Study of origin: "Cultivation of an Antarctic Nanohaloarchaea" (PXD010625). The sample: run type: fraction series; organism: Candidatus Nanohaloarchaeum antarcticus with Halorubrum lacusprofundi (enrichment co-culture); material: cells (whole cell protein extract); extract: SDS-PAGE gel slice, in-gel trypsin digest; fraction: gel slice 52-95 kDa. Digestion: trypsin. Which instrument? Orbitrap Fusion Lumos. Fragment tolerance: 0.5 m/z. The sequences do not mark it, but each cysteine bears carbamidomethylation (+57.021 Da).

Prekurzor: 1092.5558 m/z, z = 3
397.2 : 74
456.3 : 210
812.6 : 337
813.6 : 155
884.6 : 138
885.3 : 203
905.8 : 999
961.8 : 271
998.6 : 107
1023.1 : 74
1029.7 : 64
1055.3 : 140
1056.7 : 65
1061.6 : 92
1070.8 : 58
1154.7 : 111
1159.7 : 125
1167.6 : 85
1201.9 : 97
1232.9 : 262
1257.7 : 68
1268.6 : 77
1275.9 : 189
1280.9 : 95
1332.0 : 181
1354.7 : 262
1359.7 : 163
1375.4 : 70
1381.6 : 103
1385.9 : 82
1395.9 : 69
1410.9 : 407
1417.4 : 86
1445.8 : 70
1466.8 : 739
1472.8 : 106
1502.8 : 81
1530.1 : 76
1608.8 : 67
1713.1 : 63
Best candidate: (-17.03)-QATLLDVDGRDLADLRADAEVGADALGDLAPR
Chance of being right: 0.90
Also possible: none in contention
PTMs: cyclisation to pyroglutamate on the N-terminus; Chemical formula: C138H227N41O51; Calculated mass: 3274.6430 Da; Explained intensity: 68%; Bond coverage: 10 of 31; Neutral mass: 3274.646 Da
Fragment ions: 397.2 (b4); 456.3 (y4); 812.6 (y8); 813.6 (y8 isotope); 884.6 (y26+++); 905.8 (y18++); 961.8 (b18++); 998.6 (y10 or y20++); 1055.3 (y21++); 1061.6 (b20++); 1154.7 (y12); 1167.6 (b11); 1232.9 (b24++); 1280.9 (b12); 1354.7 (y14); 1410.9 (b28++); 1466.8 (b14); 1502.8 (b30++)